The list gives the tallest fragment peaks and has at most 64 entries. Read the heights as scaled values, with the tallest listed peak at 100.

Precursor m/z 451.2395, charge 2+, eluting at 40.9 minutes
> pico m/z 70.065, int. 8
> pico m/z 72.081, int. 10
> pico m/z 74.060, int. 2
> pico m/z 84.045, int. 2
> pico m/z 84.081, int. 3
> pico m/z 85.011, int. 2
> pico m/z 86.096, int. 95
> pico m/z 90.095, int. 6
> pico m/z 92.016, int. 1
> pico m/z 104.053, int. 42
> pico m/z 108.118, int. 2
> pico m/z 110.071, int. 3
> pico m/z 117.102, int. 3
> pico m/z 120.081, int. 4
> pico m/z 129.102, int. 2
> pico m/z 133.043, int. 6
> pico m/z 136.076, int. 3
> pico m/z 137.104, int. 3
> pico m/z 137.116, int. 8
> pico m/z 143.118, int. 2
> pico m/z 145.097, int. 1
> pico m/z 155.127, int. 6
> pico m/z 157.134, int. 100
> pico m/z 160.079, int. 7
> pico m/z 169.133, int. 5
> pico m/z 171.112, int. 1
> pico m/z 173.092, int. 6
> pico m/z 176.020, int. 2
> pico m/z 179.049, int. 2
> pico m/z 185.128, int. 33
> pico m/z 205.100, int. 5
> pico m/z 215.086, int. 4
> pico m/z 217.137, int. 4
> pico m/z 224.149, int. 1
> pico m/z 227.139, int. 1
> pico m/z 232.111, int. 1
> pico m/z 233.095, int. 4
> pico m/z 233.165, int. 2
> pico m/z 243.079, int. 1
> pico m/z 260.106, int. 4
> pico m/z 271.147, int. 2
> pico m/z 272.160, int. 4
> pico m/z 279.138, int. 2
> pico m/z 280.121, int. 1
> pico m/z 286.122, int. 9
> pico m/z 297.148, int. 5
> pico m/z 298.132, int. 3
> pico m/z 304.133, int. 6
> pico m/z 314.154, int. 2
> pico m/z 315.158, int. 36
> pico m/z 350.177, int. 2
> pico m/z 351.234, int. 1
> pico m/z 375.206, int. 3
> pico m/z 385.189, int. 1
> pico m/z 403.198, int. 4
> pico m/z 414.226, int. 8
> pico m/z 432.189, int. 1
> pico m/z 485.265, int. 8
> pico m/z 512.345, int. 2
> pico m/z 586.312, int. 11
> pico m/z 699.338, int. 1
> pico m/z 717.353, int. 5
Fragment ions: y1 +K[+8.0142] = 155.13, y2 +C[+57.0215] = 315.16, y3 +V = 414.23, y4 +A = 485.27, y5 +T = 586.31, y6 +M = 717.35, b2 +AL = 185.13, y1-H2O = 137.12, y2-H2O = 297.15, y2-NH3 = 298.13, y6-H2O = 699.34, y6-H2O^2 = 350.18, a2 = 157.13, internal AV-CO = 143.12, internal TA-CO = 145.10, internal AV = 171.11, internal TA = 173.09, internal MT-CO = 205.10, internal MT-H2O = 215.09, internal VC[+57.0215]-CO = 232.11, internal MT = 233.10, internal VC[+57.0215] = 260.11, internal TAV = 272.16, internal MTA-H2O = 286.12, internal MTA = 304.13, internal MTAV = 403.20, internal TAVC[+57.0215] = 432.19, V immonium = 72.08, T immonium = 74.06, L/I immonium = 86.10, M immonium = 104.05, C(cam) immonium = 133.04
What it could be:
- ALMTAVC[+57.0215]K[+8.0142]	99%
Modified residues: carbamidomethylation on C7 and a heavy SILAC label on K8; Molecular formula: C31[13C]6H68N8[15N]2O11S2; Theoretical neutral mass: 900.4652 Da; Mass error: -0.9 ppm; Intensity explained: 85%; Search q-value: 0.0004; Protein: Eukaryotic translation initiation factor 4 gamma 3 (EIF4G3, O43432); Observed mass: 900.464 Da; Residues whose order the peaks leave open: A1-L2

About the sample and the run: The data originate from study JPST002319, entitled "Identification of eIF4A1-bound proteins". The sample was obtained from Homo sapiens. Sample conditions: strain: HEK293; material: cells; extract: streptavidin pulldown; silac mix: light naive cells vs heavy SBP-tagged eIF4A1-expressing cells. The peptides result from digestion with trypsin. What were the spectra measured on? Q Exactive.